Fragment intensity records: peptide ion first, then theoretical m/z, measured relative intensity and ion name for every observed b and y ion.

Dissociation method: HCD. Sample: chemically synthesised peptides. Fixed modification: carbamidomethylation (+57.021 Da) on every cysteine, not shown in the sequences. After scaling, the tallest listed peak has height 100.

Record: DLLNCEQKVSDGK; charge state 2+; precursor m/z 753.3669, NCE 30
1. 147.113;16 [y1]
2. 204.134;77 [y2]
3. 229.118;100 [b2]
4. 319.161;20 [y3]
5. 342.202;24 [b3]
6. 406.193;67 [y4]
7. 456.245;12 [b4]
8. 505.262;23 [y5]
9. 525.748;11 [y9²⁺]
10. 582.769;54 [y10²⁺]
11. 616.276;8 [b5]
12. 633.357;17 [y6]
13. 639.311;64 [y11²⁺]
14. 695.853;19 [y12²⁺]
15. 761.415;15 [y7]
16. 890.458;25 [y8]
17. 1001.472;5 [b8]
18. 1050.488;37 [y9]
19. 1100.541;19 [b9]
20. 1164.531;67 [y10]
21. 1187.573;6 [b10]
22. 1277.615;17 [y11]
23. 1302.599;20 [b11]

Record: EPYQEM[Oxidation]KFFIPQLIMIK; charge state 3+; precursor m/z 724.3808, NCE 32
1. 147.113;14 [y1]
2. 260.197;9 [y2]
3. 391.237;13 [y3]
4. 421.762;44 [y7²⁺]
5. 478.304;2 [y8²⁺]
6. 504.321;11 [y4]
7. 518.225;1 [b4]
8. 535.237;1 [b8²⁺]
9. 617.405;13 [y5]
10. 745.464;10 [y6]
11. 842.517;100 [y7]
12. 955.601;8 [y8]
13. 1069.466;1 [b8]
14. 1102.669;4 [y9]
15. 1216.534;1 [b9]
16. 1249.738;3 [y10]

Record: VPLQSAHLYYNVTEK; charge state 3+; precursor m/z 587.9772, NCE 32
1. 147.113;28 [y1]
2. 197.128;24 [b2]
3. 276.155;18 [y2]
4. 310.213;3 [b3]
5. 367.203;21 [b7²⁺]
6. 377.203;34 [y3]
7. 423.745;7 [b8²⁺]
8. 438.271;2 [b4]
9. 458.724;1 [y7²⁺]
10. 476.271;9 [y4]
11. 505.277;4 [b9²⁺]
12. 515.266;3 [y8²⁺]
13. 525.303;1 [b5]
14. 583.796;20 [y9²⁺]
15. 586.809;3 [b10²⁺]
16. 590.314;17 [y5]
17. 596.340;4 [b6]
18. 619.314;6 [y10²⁺]
19. 643.830;13 [b11²⁺]
20. 662.830;28 [y11²⁺]
21. 693.364;2 [b12²⁺]
22. 726.859;60 [y12²⁺]
23. 733.399;14 [b7]
24. 743.888;1 [b13²⁺]
25. 753.378;40 [y6]
26. 783.402;100 [y13²⁺]
27. 831.928;77 [y14²⁺]
28. 846.483;2 [b8]
29. 916.441;52 [y7]
30. 1009.547;1 [b9]
31. 1029.525;26 [y8]
32. 1166.584;12 [y9]
33. 1172.610;1 [b10]
34. 1237.621;4 [y10]
35. 1286.653;4 [b11]
36. 1324.653;9 [y11]
37. 1452.712;2 [y12]

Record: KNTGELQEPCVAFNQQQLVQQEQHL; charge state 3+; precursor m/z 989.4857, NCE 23
1. 269.161;20 [y2]
2. 397.219;6 [y3]
3. 526.262;28 [y4]
4. 530.257;11 [b5]
5. 561.799;7 [y9²⁺]
6. 579.266;8 [b10²⁺]
7. 625.828;6 [y10²⁺]
8. 628.801;14 [b11²⁺]
9. 643.341;15 [b6]
10. 654.321;31 [y5]
11. 664.319;29 [b12²⁺]
12. 689.857;16 [y11²⁺]
13. 737.853;14 [b13²⁺]
14. 746.879;10 [y12²⁺]
15. 771.400;34 [b7]
16. 782.379;72 [y6]
17. 794.875;8 [b14²⁺]
18. 820.413;13 [y13²⁺]
19. 855.932;5 [y14²⁺]
20. 858.904;38 [b15²⁺]
21. 881.448;67 [y7]
22. 900.442;100 [b8]
23. 922.933;33 [b16²⁺]
24. 986.963;40 [b17²⁺]
25. 994.532;44 [y8]
26. 1034.007;39 [y17²⁺]
27. 1043.505;35 [b18²⁺]
28. 1093.039;33 [b19²⁺]
29. 1122.590;27 [y9]
30. 1157.068;8 [b20²⁺]
31. 1157.526;15 [b10]
32. 1250.649;13 [y10]
33. 1256.594;21 [b11]
34. 1327.631;20 [b12]
35. 1474.699;8 [b13]

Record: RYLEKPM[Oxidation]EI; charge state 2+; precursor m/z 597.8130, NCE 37
1. 132.102;5 [y1]
2. 261.145;4 [y2]
3. 320.172;6 [b2]
4. 394.227;18 [b6²⁺]
5. 408.180;6 [y3]
6. 433.256;13 [b3]
7. 505.233;18 [y4]
8. 532.266;6 [b8²⁺]
9. 562.298;65 [b4]
10. 633.328;3 [y5]
11. 690.393;100 [b5]
12. 787.446;5 [b6]

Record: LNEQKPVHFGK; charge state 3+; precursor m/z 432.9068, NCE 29
1. 147.113;25 [y1]
2. 204.134;19 [y2]
3. 228.134;16 [b2]
4. 244.634;7 [y4²⁺]
5. 342.695;11 [y6²⁺]
6. 351.203;16 [y3]
7. 357.177;8 [b3]
8. 488.262;20 [y4]
9. 535.293;23 [y9²⁺]
10. 587.330;11 [y5]
11. 592.315;100 [y10²⁺]
12. 684.383;33 [y6]
13. 812.478;9 [y7]

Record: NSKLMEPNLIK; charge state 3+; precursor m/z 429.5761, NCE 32
1. 147.113;54 [y1]
2. 187.144;9 [y3²⁺]
3. 202.082;5 [b2]
4. 244.166;5 [y4²⁺]
5. 260.197;32 [y2]
6. 292.692;39 [y5²⁺]
7. 330.177;5 [b3]
8. 357.213;2 [y6²⁺]
9. 373.281;20 [y3]
10. 443.261;17 [b4]
11. 487.324;27 [y4]
12. 543.323;3 [y9²⁺]
13. 574.302;12 [b5]
14. 584.377;100 [y5]
15. 586.839;2 [y10²⁺]
16. 703.344;6 [b6]
17. 713.419;9 [y6]
18. 844.460;10 [y7]
19. 957.544;11 [y8]

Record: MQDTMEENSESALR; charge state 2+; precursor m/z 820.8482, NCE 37
1. 175.119;63 [y1]
2. 260.106;74 [b2]
3. 375.133;33 [b3]
4. 446.272;42 [y4]
5. 776.390;59 [y7]
6. 905.432;74 [y8]
7. 1034.475;100 [y9]
8. 1165.515;79 [y10]
9. 1266.563;67 [y11]
10. 1381.590;90 [y12]

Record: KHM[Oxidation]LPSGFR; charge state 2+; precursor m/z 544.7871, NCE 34
1. 175.119;35 [y1]
2. 266.161;19 [b2]
3. 282.150;2 [y5²⁺]
4. 322.187;2 [y2]
5. 413.197;4 [b3]
6. 466.241;3 [y4]
7. 480.740;100 [y8²⁺]
8. 526.281;7 [b4]
9. 563.294;50 [y5]
10. 676.378;39 [y6]
11. 823.413;43 [y7]
12. 960.472;12 [y8]

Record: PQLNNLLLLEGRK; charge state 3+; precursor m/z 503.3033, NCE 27
1. 147.113;10 [y1]
2. 226.119;23 [b2]
3. 301.685;14 [y5²⁺]
4. 339.203;10 [b3]
5. 358.227;49 [y6²⁺]
6. 360.235;20 [y3]
7. 414.769;10 [y7²⁺]
8. 453.246;8 [b4]
9. 489.278;48 [y4]
10. 567.289;66 [b5]
11. 585.354;11 [y10²⁺]
12. 602.362;94 [y5]
13. 641.896;59 [y11²⁺]
14. 680.373;59 [b6]
15. 705.925;37 [y12²⁺]
16. 715.446;100 [y6]
17. 793.457;29 [b7]
18. 828.530;27 [y7]
19. 906.541;8 [b8]

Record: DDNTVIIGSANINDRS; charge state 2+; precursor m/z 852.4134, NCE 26
1. 231.061;2 [b2]
2. 262.151;7 [y2]
3. 345.104;5 [b3]
4. 377.178;2 [y3]
5. 446.152;28 [b4]
6. 491.221;10 [y4]
7. 545.220;31 [b5]
8. 604.305;4 [y5]
9. 658.304;25 [b6]
10. 718.348;11 [y6]
11. 771.388;6 [b7]
12. 789.385;11 [y7]
13. 828.410;3 [b8]
14. 876.417;18 [y8]
15. 915.442;3 [b9]
16. 933.438;100 [y9]
17. 1046.522;70 [y10]
18. 1100.522;1 [b11]
19. 1159.607;78 [y11]
20. 1213.606;1 [b12]
21. 1258.675;10 [y12]

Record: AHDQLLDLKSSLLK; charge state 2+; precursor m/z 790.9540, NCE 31
1. 147.113;25 [y1]
2. 209.103;100 [b2]
3. 260.197;17 [y2]
4. 324.130;38 [b3]
5. 373.281;3 [y3]
6. 452.189;29 [b4]
7. 460.313;4 [y4]
8. 547.345;16 [y5]
9. 565.273;40 [b5]
10. 661.359;4 [b12²⁺]
11. 675.440;10 [y6]
12. 678.357;21 [b6]
13. 686.906;15 [y12²⁺]
14. 717.901;3 [b13²⁺]
15. 755.435;33 [y13²⁺]
16. 788.524;26 [y7]
17. 793.384;27 [b7]
18. 903.551;29 [y8]
19. 906.468;21 [b8]
20. 1016.635;44 [y9]
21. 1129.719;23 [y10]
22. 1257.778;18 [y11]
23. 1372.805;40 [y12]

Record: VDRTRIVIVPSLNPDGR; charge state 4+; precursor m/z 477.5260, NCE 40
1. 175.119;14 [y1]
2. 222.614;27 [y4²⁺]
3. 232.140;100 [y2]
4. 279.635;1 [y5²⁺]
5. 314.680;9 [b5²⁺]
6. 347.167;27 [y3]
7. 371.222;5 [b6²⁺]
8. 420.756;30 [b7²⁺]
9. 444.220;79 [y4]
10. 472.251;1 [b4]
11. 477.298;63 [b8²⁺]
12. 526.832;77 [b9²⁺]
13. 558.263;20 [y5]
14. 575.359;16 [b10²⁺]
15. 618.875;64 [b11²⁺]
16. 628.353;1 [b5]
17. 671.347;2 [y6]
18. 675.417;6 [b12²⁺]
19. 732.438;4 [b13²⁺]
20. 758.379;1 [y7]
21. 840.505;2 [b7]
22. 953.589;3 [b8]
23. 1052.657;3 [b9]

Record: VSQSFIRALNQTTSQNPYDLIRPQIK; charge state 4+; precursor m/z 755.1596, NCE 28
1. 147.113;9 [y1]
2. 187.108;37 [b2]
3. 260.197;4 [y2]
4. 315.166;7 [b3]
5. 402.198;11 [b4]
6. 409.730;2 [b7²⁺]
7. 434.292;10 [y7²⁺]
8. 445.248;9 [b8²⁺]
9. 485.308;19 [y4]
10. 501.790;2 [b9²⁺]
11. 558.305;7 [y14³⁺]
12. 558.812;7 [b10²⁺]
13. 591.988;2 [y15³⁺]
14. 621.864;53 [y10²⁺]
15. 641.409;15 [y5]
16. 662.351;4 [b6]
17. 673.365;9 [b12²⁺]
18. 678.885;35 [y11²⁺]
19. 723.889;3 [b13²⁺]
20. 742.915;19 [y12²⁺]
21. 754.493;7 [y6]
22. 786.096;20 [y20³⁺]
23. 786.431;88 [y13²⁺]
24. 818.452;10 [b7]
25. 823.791;39 [y21³⁺]
26. 836.954;82 [y14²⁺]
27. 872.813;38 [y22³⁺]
28. 887.478;62 [y15²⁺]
29. 889.489;9 [b8]
30. 901.824;100 [y23³⁺]
31. 944.510;46 [y24³⁺]
32. 951.508;12 [y16²⁺]
33. 973.521;52 [y25³⁺]
34. 982.604;10 [y8]
35. 1002.573;14 [b9]
36. 1008.529;19 [y17²⁺]
37. 1116.616;8 [b10]
38. 1242.720;24 [y10]
39. 1356.763;6 [y11]